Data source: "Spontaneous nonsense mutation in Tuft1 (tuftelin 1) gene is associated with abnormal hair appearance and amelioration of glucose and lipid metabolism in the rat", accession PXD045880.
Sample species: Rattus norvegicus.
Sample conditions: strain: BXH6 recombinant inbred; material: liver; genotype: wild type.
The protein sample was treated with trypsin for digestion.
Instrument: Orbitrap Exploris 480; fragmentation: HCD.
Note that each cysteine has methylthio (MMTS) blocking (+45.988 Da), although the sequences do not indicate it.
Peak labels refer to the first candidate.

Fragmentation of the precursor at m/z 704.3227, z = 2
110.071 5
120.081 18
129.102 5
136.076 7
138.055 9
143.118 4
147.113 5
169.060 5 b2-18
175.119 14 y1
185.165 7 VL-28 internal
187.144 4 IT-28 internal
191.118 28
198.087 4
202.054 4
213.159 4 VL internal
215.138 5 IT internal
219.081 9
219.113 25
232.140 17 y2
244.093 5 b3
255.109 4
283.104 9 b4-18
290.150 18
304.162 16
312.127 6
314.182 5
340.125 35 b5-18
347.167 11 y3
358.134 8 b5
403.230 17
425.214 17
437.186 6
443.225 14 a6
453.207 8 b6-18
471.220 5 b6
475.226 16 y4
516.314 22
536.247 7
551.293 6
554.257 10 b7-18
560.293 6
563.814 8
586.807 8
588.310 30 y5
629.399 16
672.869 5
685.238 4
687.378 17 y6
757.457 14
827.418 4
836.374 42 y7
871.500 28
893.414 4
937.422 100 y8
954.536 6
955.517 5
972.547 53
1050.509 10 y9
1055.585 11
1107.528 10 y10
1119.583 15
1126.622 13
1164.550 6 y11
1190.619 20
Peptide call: EGGGGITCVLQDGR
Confidence: 99%
Monoisotopic mass: 1406.6282 Da
Mass error: +1.9 ppm
Bond coverage: 11 of 13
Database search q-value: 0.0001
Protein: Oxygen-dependent coproporphyrinogen-III oxidase, mitochondrial (Cpox, Q3B7D0)
Species: Rattus norvegicus
Observed mass: 1406.631 Da
Order taken from the database: E1-G3
Probably co-isolated: AFAM[Oxidation]TNQILVER, charge 2, m/z 704.87; its peaks: 219.113 b2, 290.150 b3, 304.162 y2, 403.230 y3, 437.186 b4, 516.314 y4, 629.399 y5, 757.457 y6, 871.500 y7, 893.414 b8, 972.547 y8, 1119.583 y9, 1190.619 y10